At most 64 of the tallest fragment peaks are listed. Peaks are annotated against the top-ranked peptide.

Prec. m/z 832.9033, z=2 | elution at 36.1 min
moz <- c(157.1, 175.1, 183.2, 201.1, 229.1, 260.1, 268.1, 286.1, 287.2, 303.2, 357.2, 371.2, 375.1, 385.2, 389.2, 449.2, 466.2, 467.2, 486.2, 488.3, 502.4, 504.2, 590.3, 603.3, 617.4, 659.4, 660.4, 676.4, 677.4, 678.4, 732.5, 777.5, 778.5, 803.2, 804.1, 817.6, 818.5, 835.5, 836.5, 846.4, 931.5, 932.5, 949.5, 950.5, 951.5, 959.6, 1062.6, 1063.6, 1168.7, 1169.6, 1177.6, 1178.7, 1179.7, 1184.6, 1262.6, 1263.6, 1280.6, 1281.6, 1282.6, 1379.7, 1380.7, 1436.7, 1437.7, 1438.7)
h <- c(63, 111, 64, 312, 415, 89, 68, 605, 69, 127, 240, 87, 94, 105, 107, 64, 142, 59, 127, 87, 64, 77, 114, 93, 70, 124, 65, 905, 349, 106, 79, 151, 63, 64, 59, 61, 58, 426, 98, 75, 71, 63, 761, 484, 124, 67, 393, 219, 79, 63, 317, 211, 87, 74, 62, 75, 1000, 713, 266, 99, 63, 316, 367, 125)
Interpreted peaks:
mz,ion
175.1,y(1) +R
303.2,y(2) +Q
466.2,y(3) +Y
676.4,y(5) +PL
777.5,y(6) +T
949.5,y(8) +DG
1062.6,y(9) +L
1177.6,y(10) +D
1280.6,y(11) +C
1379.7,y(12) +V
1436.7,y(13) +G
229.1,b(2) +VE
286.1,b(3) +G
385.2,b(4) +V
488.3,b(5) +C
603.3,b(6) +D
157.1,y(1)-H2O
449.2,y(3)-NH3
659.4,y(5)-NH3
817.6,y(7)-NH3
931.5,y(8)-H2O
1262.6,y(11)-H2O
1263.6,y(11)-NH3
268.1,b(3)-H2O
201.1,a(2)
357.2,a(4)
467.2,y(3) M+1
660.4,y(5)-NH3 M+1
677.4,y(5) M+1
778.5,y(6) M+1
950.5,y(8) M+1
1063.6,y(9) M+1
1178.7,y(10) M+1
1281.6,y(11) M+1
1380.7,y(12) M+1
Interpretation: VEGVCDLDGTPLYQR
Assignment confidence: confident
Chemical formula: C71H113N19O25S | Precursor error: +2.7 ppm | Bonds covered: 11 of 14 | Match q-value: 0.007

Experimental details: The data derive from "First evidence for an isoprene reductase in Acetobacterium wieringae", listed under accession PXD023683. Conditions of this sample: organism: enrichment culture (Acetobacterium wieringae and Comamonas sp.); material: cells; medium: H2/bicarbonate minimal medium; treatment: isoprene; time: 10 days. The digest was prepared with trypsin. The instrument was Orbitrap Fusion Lumos, and the fragmentation method was HCD. Fragment tolerance: 0.5 m/z.